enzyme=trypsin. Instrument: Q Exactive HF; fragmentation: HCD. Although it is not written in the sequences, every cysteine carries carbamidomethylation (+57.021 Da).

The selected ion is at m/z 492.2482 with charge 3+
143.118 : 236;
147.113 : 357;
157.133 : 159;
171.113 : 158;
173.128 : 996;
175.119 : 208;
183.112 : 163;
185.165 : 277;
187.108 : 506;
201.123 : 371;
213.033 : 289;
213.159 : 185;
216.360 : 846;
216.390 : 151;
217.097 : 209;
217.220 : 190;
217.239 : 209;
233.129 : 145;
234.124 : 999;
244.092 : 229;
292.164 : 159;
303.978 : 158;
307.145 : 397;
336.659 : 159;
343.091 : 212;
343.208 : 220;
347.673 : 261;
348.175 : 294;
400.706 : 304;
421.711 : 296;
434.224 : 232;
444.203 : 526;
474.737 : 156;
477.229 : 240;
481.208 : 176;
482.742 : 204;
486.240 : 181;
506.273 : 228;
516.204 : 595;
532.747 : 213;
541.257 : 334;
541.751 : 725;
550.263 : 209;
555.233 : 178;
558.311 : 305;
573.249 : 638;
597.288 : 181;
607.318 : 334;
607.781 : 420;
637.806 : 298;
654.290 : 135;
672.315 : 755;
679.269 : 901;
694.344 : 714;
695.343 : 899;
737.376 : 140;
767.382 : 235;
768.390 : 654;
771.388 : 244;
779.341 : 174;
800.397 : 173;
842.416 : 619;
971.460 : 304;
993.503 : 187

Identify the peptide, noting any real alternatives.
TVGSHGDLTTYAPR (almost certain)

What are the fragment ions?
173.13 [a2], 201.12 [b2], 607.32 [y5], 637.81 [y12^2+], 767.38 [b8], 506.27 [y4], 343.21 [y3], 175.12 [y1], 993.50 [y9], 486.24 [prec-H2O^3+], 183.11 [b2-H2O], 654.29 [b7]

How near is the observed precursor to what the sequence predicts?
Error in ppm: +1.1 (calculated m/z 492.2477).

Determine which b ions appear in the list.
b2, b7 and b8.